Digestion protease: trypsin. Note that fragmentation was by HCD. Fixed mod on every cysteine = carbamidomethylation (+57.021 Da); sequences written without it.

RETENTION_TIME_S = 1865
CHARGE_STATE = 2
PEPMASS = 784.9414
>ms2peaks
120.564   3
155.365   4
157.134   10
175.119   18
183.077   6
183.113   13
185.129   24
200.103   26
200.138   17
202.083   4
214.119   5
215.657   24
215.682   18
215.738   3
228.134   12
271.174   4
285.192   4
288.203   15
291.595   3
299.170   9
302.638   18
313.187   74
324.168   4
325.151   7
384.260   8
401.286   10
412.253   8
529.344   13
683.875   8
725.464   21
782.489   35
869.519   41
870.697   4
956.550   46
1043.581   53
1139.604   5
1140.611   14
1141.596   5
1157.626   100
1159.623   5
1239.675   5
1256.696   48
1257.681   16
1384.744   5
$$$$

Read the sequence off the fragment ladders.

The precursor at m/z 784.9414 with charge 2+ has a neutral mass of 1567.868 Da.

y ladder from the C-terminus, baseline water + proton = 19.018:
y1 175.119: +156.101 = R
y2 288.203: +113.084 = L/I
y3 401.286: +113.083 = L/I
y4 529.344: +128.058 = Q
y6 725.464: +196.120 = a mass that would fit P + V
y7 782.489: +57.025 = G
y8 869.519: +87.030 = S
y9 956.550: +87.031 = S
y10 1043.581: +87.031 = S
y11 1157.626: +114.045 = N
y12 1256.696: +99.070 = V
y13 1384.744: +128.048 = Q
Interval from the last y ion to the full peptide (MH+): 184.13 = a mass that would fit A + L/I

b series, reading in from the N-terminus, initial value a proton (1.007):
b2 185.129: +184.122 = a mass that would fit A + L/I
b3 313.187: +128.058 = Q
b4 412.253: +99.066 = V

Sequence with mass gaps: <gap 184.122>QVNSSSG<gap 196.120>QLLR. I and L are not distinguished.

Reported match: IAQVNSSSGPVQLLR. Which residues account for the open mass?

- IA: calculated 184.121, observed 184.122
- PV: calculated 196.121, observed 196.120
The whole peptide comes to 1567.868 Da, against 1567.868 measured.

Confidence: 99%
Marked peaks:
157.13	a2
175.12	y1
185.13	b2
200.10	int(AQ)
200.14	int(QV-28)
202.08	int(NS)
214.12	int(VN)
228.13	int(QV)
271.17	y2-17
285.19	a3
288.20	y2
299.17	int(AQV)
313.19	b3
384.26	y3-17
401.29	y3
412.25	b4
529.34	y4
683.88	y13-18^2+
725.46	y6
782.49	y7
869.52	y8
956.55	y9
1043.58	y10
1139.60	y11-18
1157.63	y11
1239.68	y12-17
1256.70	y12
1384.74	y13